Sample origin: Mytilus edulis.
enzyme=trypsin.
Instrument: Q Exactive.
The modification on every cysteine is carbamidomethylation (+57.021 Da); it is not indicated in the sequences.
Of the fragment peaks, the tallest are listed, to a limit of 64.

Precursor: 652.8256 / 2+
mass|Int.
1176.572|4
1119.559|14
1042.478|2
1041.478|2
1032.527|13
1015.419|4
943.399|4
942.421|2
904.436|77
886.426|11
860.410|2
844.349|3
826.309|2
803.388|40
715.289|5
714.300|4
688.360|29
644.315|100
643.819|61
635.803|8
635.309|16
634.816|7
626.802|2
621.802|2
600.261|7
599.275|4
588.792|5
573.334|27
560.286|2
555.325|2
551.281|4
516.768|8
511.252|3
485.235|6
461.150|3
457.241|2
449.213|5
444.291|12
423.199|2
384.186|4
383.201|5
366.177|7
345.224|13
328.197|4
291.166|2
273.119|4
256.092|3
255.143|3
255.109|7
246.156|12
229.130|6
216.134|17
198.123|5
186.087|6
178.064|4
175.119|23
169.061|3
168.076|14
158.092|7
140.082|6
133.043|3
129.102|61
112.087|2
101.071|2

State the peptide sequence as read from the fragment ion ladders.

The neutral mass calculated from the precursor m/z 652.8256 and charge 2+ is 1303.637 Da.

y ions in order from the C-terminus, measured from water plus a proton (19.018):
y1 175.119: +156.101 = R
y2 246.156: +71.037 = A
y3 345.224: +99.068 = V
y4 444.291: +99.067 = V
y5 573.334: +129.043 = E
y6 688.360: +115.026 = D
y7 803.388: +115.028 = D
y8 904.436: +101.048 = T
y9 1032.527: +128.091 = K
y10 1119.559: +87.032 = S
y11 1176.572: +57.013 = G
Remainder from the last y ion to MH+: 128.07 = Q

With a proton (1.007) as the starting point, the b ladder from the N-terminus reads:
b2 186.087: +185.080 = tentatively A + N, or G + Q, order unknown
b3 273.119: +87.032 = S

The matching peptide is QGSKTDDEVVAR; 1303.637 Da is its calculated mass.

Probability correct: 99%
Identified fragments: 644.315 = p-NH3++ | 904.436 = y8 | 643.819 = p-H2O++ | 803.388 = y7 | 688.360 = y6 | 573.334 = y5 | 175.119 = y1 | 216.134 = int SK | 168.076 = b2-H2O | 1119.559 = y10 | 1032.527 = y9 | 345.224 = y3 | 444.291 = y4 | 246.156 = y2 | 886.426 = y8-H2O | 516.768 = y9++ | 600.261 = b6-NH3 | 255.109 = b3-H2O | 158.092 = a2 | 485.235 = b5-NH3 | 186.087 = b2 | 229.130 = y2-NH3 | 383.201 = b4-H2O | 588.792 = y11++ | 198.123 = int SK-H2O | 715.289 = b7-NH3 | 273.119 = b3 | 384.186 = b4-NH3 | 943.399 = b9-NH3 | 599.275 = b6-H2O | 714.300 = b7-H2O | 328.197 = y3-NH3 | 551.281 = y10-H2O++ | 1176.572 = y11 | 461.150 = int TDDE | 256.092 = b3-NH3 | 169.061 = b2-NH3 | 942.421 = b9-H2O | 560.286 = y10++ | 112.087 = imm R-NH3 | 1042.478 = b10-H2O isotope | 1041.478 = b10-H2O | 101.071 = a1 | 555.325 = y5-H2O